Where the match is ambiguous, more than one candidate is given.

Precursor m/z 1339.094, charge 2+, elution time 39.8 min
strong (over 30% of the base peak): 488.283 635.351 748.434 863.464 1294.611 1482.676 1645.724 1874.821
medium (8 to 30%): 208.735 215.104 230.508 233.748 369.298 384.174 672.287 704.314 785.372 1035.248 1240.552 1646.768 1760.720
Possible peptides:
#1 DVDTTGTLDNYGMGNEMDIFNNLK - 0.90
Chemical formula: C112H173N29O43S2
Matched intensity: 70%
Interpreted peaks:
* 488.283 = y4
* 635.351 = y5
* 748.434 = y6
* 863.464 = y7
* 1294.611 = y11
* 1482.676 = y13
* 1645.724 = y14
* 1874.821 = y16
* 215.104 = b2
* 672.287 = b7-H2O
* 785.372 = b8-H2O

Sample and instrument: Conditions of this sample: organism: Plasmodium falciparum; strain: NF54; extract: streptavidin pull-down of biotinylated proteins; method: nanoLC-MS/MS Orbitrap Exploris 480 DDA positive mode. Proteins were subjected to digestion with trypsin. Fragmentation = HCD.